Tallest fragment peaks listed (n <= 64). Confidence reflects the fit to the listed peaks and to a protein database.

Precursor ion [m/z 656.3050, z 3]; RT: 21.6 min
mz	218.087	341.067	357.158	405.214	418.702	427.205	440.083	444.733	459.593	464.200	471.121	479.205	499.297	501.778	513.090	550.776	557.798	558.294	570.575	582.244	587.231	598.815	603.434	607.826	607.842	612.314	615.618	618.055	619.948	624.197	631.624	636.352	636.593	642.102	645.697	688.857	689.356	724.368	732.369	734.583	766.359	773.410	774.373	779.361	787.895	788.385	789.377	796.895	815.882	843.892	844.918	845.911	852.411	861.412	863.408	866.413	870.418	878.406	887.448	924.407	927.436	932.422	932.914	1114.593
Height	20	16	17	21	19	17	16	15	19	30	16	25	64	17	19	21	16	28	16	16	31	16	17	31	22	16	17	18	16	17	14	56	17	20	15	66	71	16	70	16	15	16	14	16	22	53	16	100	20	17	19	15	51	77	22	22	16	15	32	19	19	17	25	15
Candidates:
- NMEESYVNLNHHGLGPR, near certain
Formula: C83H127N27O27S | Precursor mass error: -9.3 ppm | Share of listed intensity explained: 45% | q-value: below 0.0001 | Neutral mass: 1965.893 Da | Order taken from the database: N1-M2, Y6-V7, N8-L9, G13-R17
Matched peaks:
499.297  y5
557.798  y10++
598.815  y11-NH3++
636.352  y6
688.857  y12++
689.356  y12++ 13C
732.369  y13++
773.410  y7
787.895  y14-H2O++
788.385  y14-NH3++
796.895  y14++
852.411  y15-H2O++
861.412  y15++
870.418  y8-NH3
887.448  y8
1114.593  y10

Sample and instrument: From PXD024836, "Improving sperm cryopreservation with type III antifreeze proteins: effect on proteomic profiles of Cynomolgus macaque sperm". The sample: organism: Macaca fascicularis; material: sperm. Proteolytic enzyme: trypsin. Measured on timsTOF Pro.